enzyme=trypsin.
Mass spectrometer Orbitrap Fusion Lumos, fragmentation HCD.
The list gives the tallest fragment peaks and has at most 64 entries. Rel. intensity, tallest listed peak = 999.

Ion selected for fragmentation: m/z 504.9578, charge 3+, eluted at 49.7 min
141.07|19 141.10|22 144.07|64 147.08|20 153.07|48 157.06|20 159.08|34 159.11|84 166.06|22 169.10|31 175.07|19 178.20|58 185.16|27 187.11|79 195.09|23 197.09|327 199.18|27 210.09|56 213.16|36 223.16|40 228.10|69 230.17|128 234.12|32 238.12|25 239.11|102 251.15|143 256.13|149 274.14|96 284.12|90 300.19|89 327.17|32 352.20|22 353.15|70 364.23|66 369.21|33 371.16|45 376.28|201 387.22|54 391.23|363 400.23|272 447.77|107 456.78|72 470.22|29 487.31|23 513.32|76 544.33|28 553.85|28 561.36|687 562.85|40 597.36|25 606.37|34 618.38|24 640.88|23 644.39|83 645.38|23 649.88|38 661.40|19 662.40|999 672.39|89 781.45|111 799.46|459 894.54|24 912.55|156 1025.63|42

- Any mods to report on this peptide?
  Yes, this peptide has acetylation on the N-terminus and a TMT 6/10/11-plex tag on K12.

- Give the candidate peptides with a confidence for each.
  [Acetyl]-TASSVLLHTGQK[TMT6plex] - near certain, 99%

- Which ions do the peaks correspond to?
  int AS-H2O 141.07; b1 144.07; int SS-CO 147.08; int SS-H2O 157.06; int AS 159.08; int SS 175.07; int VL-CO 185.16; a2 187.11; b2-H2O 197.09; int VL 213.16; int LH-CO 223.16; cleaved tag 230.17; int HT 239.11; int LH 251.15; a3 274.14; b3-H2O 284.12; int SVL 300.19; int LHT 352.20; int LLH 364.23; b4-H2O 371.16; y1 376.28; int SSVL 387.22; y5-H2O^2+ 391.23; y5^2+ 400.23; y6-H2O^2+ 447.77; y6^2+ 456.78; b5-H2O 470.22; y2-NH3 487.31; y7^2+ 513.32; y3-NH3 544.33; y8-H2O^2+ 553.85; y3 561.36; y8^2+ 562.85; y9-H2O^2+ 597.36; y9^2+ 606.37; y10-H2O^2+ 640.88; y4-H2O 644.39; y4-NH3 645.38; y10^2+ 649.88; y4 662.40; y5-H2O 781.45; y5 799.46; y6-H2O 894.54; y6 912.55; y7 1025.63

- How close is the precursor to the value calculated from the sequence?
  That is an error of +0.3 ppm, since the calculated m/z is 504.9576.

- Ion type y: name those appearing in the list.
  y1, y3, y4, y5, y6, y7, y8, y9 and y10.

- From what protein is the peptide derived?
  Aldo-keto reductase family 1 member A1 (Akr1a1, Q9JII6), residues 2 to 13 (other genes whose proteins hold it: 1).

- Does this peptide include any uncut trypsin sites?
  No, none.